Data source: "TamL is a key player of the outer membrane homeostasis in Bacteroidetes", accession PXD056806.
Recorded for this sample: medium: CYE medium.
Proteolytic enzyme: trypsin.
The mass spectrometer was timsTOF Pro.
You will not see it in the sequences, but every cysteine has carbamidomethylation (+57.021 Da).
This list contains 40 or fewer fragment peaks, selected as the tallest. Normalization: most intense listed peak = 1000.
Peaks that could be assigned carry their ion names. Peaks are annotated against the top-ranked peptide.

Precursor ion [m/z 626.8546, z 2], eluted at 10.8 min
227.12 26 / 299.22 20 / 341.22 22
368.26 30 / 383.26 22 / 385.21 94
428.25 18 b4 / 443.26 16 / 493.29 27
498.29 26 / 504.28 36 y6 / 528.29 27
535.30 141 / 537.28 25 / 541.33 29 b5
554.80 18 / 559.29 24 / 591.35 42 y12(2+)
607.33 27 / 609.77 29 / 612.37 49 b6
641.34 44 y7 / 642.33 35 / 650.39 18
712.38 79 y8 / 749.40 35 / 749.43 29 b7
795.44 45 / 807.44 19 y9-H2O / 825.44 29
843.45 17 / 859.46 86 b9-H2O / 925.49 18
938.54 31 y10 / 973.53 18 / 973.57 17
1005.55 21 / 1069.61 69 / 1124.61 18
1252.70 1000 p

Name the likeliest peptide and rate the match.
AKDLLAHGAATGK
Posterior probability: 99%

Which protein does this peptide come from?
RND family efflux transporter, MFP subunit (SAMN05444388_11473, A0A1M5UNT3), residues 128 to 140.